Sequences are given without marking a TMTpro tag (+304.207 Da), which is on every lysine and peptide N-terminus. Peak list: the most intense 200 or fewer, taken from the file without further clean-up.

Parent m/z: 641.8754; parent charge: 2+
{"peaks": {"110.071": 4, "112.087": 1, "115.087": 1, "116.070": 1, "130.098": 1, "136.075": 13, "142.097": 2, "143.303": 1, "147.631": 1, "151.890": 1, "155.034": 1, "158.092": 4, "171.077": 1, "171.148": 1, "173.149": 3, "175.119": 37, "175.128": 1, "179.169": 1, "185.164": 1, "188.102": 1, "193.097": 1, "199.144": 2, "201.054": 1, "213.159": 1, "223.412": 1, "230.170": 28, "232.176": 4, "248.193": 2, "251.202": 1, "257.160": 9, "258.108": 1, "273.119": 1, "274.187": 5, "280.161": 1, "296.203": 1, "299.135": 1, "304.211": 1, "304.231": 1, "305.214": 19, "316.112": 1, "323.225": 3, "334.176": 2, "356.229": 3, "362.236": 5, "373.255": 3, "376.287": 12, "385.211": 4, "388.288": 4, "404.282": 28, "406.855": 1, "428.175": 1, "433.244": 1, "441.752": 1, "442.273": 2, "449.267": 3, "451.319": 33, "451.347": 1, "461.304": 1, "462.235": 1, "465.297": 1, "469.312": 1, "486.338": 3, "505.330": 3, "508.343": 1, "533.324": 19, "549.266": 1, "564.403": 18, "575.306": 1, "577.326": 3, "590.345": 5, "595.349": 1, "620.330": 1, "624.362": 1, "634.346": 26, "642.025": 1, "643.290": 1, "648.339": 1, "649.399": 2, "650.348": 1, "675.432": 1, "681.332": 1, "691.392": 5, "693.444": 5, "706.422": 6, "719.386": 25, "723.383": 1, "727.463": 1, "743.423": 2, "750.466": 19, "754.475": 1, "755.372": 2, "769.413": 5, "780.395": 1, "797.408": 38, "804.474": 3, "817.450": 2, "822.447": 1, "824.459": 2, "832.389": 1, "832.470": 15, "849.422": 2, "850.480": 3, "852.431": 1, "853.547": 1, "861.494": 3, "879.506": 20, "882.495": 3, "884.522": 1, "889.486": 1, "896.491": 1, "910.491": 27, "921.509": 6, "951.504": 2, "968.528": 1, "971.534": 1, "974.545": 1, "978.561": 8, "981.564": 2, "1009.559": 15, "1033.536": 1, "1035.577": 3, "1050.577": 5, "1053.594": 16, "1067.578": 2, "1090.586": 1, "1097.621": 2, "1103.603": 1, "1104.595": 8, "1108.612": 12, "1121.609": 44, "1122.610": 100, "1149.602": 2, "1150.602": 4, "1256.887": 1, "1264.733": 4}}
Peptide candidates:
- GSQGYLVVR - confident
Modifications: only the fixed ones; Chemical formula: C51[13C]7H96N14[15N]2O16; Error: -0.3 ppm; Source protein: SUN domain-containing protein 1 (Sun1, Q9D666)
Explained peaks:
* 112.087 = immonium R-NH3
* 136.075 = immonium Y
* 158.092 = y1-NH3
* 175.119 = y1
* 257.160 = y2-NH3
* 273.119 = int(SQG)
* 274.187 = y2
* 305.214 = tag ion
* 334.176 = int(GYL)
* 356.229 = y3-NH3
* 362.236 = b1
* 373.255 = y3
* 433.244 = int(GYLV)
* 449.267 = b2
* 462.235 = int(QGYL)
* 469.312 = y4-NH3
* 486.338 = y4
* 577.326 = b3
* 634.346 = b4
* 649.399 = y5
* 706.422 = y6
* 769.413 = a5
* 797.408 = b5
* 817.450 = y7-NH3
* 882.495 = a6
* 910.491 = b6
* 921.509 = y8
* 981.564 = a7
* 1009.559 = b7

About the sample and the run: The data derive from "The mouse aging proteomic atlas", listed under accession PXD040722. The sample originates from Mus musculus. Proteolysis was carried out with trypsin. The peptides were measured on Orbitrap Fusion Lumos.